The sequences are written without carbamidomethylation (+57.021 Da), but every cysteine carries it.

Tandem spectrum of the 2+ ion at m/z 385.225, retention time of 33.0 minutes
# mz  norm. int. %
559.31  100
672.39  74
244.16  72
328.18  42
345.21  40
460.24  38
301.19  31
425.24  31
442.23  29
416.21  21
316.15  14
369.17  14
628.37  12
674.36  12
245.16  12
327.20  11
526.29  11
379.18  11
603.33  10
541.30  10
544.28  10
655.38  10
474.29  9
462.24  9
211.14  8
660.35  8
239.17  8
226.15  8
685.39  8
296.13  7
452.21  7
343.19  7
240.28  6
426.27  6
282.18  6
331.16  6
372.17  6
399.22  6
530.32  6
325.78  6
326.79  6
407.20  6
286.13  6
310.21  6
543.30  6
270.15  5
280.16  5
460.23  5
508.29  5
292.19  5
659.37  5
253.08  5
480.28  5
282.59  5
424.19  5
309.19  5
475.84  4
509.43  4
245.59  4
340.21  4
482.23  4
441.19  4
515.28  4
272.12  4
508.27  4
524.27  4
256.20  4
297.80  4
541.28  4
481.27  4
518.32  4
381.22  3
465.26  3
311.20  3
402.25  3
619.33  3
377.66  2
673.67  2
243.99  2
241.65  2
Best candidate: PLVDTPK
Certainty: 95%
Mods: none; Calculated monoisotopic mass: 768.4382 Da; Matched intensity: 54%; Bonds covered: 5 of 6; From protein: TonB-dependent receptor (CCNA_00028, A0A0H3C5S7); Location: 76-82; Species: Caulobacter vibrioides; Observed mass: 768.435 Da; Residues whose order the peaks leave open: P6-K7
Interpreted peaks:
b2: 211.14
y2: 244.16
y5^2: 280.16
b3: 310.21
int. VDT: 316.15
y3-18: 327.20
y3-17: 328.18
y3: 345.21
b4: 425.24
y4-18: 442.23
y4: 460.24
b5-18: 508.27
b5: 526.29
y5-18: 541.30
y5: 559.31
y6: 672.39

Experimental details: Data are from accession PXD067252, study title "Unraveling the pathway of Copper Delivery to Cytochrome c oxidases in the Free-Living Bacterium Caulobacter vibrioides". The sample was sourced from Caulobacter vibrioides NA1000. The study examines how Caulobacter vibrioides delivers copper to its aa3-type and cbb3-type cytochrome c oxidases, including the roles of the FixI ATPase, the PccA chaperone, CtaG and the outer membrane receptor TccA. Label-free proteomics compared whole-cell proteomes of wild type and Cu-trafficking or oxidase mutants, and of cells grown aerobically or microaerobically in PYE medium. The digest was prepared with trypsin. Instrument used: timsTOF Pro.